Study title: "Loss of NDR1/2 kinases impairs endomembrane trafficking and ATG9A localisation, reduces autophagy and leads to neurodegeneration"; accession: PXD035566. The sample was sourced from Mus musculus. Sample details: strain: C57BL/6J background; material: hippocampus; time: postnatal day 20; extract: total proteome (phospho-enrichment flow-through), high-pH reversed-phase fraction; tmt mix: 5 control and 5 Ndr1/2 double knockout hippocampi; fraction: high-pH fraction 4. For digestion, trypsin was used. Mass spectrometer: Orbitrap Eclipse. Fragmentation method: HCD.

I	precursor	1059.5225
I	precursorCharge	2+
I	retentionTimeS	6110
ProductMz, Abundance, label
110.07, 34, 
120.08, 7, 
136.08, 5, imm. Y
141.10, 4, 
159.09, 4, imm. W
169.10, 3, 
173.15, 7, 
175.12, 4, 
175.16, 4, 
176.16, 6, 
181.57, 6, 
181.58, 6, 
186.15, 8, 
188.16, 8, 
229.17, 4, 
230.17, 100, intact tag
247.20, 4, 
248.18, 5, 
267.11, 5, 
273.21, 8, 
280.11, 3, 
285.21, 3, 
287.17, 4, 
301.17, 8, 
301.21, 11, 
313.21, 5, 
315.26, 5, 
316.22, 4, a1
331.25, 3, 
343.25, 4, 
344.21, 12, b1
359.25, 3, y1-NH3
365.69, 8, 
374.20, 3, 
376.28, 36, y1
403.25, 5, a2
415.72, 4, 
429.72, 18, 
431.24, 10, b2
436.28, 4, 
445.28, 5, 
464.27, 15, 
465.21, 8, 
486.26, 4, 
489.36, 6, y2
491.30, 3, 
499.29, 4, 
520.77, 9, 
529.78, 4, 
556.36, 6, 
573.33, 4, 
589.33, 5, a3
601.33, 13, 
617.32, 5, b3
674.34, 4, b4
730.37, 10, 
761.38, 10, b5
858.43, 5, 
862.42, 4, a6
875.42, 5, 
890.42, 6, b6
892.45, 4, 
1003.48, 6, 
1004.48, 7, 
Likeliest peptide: (tmt)-NSWGSEWGM(ox)EGYIK(tmt)
Estimated probability: 99%
Modified residues: a TMT 6/10/11-plex tag on the N-terminus, oxidation on M9 and a TMT 6/10/11-plex tag on K14
Mass error: +0.5 ppm
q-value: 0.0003
Taxon: Mus musculus
Order not fixed by the main ion series: W7-Y12